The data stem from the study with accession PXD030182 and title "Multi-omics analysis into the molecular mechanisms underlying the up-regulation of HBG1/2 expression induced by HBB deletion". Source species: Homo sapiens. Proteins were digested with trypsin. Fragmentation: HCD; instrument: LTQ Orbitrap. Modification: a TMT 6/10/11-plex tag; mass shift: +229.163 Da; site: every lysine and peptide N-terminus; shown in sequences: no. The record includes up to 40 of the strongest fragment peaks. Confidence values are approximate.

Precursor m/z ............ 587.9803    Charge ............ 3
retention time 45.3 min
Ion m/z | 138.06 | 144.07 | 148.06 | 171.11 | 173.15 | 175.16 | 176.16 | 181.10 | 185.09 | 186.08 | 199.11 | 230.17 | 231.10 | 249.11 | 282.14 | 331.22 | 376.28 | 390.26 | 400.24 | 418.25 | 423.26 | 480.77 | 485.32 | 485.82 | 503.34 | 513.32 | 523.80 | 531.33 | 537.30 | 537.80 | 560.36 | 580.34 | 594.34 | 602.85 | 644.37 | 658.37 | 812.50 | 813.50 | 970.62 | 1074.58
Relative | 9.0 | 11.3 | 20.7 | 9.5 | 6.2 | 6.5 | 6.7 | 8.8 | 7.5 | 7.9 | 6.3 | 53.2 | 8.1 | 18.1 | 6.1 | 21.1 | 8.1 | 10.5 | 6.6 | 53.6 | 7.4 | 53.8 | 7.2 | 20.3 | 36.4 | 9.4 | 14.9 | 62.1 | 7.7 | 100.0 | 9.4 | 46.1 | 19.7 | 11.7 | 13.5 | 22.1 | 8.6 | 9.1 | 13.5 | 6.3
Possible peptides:
- EEKDNIQPTTE, probability 99%
Elemental formula: C69[13C]8H126N16[15N]2O28
Theoretical neutral mass: 1760.9198 Da
Matched intensity: 43%
Cleavages seen: 7 of 10
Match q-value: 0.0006
Protein: Thyroid hormone receptor-associated protein 3 (THRAP3, Q9Y2W1)
Marked peaks: y1 = 148.06; cleaved tag = 230.17; y2-H2O = 231.10; y2 = 249.11; a1 = 331.22; b3^2 = 423.26; b4^2 = 480.77; b5^2 = 537.80; b6^2 = 594.34; b7^2 = 658.37; b5 = 1074.58